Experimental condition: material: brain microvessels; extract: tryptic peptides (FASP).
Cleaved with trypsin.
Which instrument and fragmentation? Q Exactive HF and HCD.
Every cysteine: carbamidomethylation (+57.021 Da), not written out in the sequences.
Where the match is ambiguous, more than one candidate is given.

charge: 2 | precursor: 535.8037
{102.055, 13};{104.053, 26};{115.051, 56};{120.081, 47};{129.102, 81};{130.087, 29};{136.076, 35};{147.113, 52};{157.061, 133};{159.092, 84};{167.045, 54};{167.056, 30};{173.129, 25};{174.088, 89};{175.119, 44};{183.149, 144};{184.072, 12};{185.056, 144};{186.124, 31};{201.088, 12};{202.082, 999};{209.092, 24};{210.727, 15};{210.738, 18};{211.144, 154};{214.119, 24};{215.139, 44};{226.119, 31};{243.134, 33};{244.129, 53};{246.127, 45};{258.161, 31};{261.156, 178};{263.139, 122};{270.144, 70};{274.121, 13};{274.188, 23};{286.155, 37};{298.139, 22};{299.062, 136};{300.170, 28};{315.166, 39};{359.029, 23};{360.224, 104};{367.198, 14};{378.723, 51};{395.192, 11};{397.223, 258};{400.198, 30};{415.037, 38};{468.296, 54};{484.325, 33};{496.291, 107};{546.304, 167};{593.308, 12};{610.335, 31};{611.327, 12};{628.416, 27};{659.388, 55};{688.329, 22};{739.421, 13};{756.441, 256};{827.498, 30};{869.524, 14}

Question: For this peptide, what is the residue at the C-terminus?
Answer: Lysine, K.

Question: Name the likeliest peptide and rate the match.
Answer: SNLPIWVNK (confidence 0.99)

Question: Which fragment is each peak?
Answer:
* 147.113 = y1
* 261.156 = y2
* 360.224 = y3
* 546.304 = y4
* 659.388 = y5
* 756.441 = y6
* 378.723 = y6^2+
* 869.524 = y7
* 202.082 = b2
* 315.166 = b3
* 129.102 = y1-H2O
* 130.087 = y1-NH3
* 244.129 = y2-NH3
* 739.421 = y6-NH3
* 184.072 = b2-H2O
* 185.056 = b2-NH3
* 298.139 = b3-NH3
* 395.192 = b4-NH3
* 174.088 = a2
* 183.149 = LP-CO internal
* 186.124 = VN-CO internal
* 211.144 = LP internal
* 214.119 = VN internal
* 258.161 = WV-CO internal
* 286.155 = WV internal
* 300.170 = IW internal
* 397.223 = PIW internal
* 400.198 = WVN internal
* 496.291 = PIWV internal
* 610.335 = PIWVN internal
* 159.092 = imm. W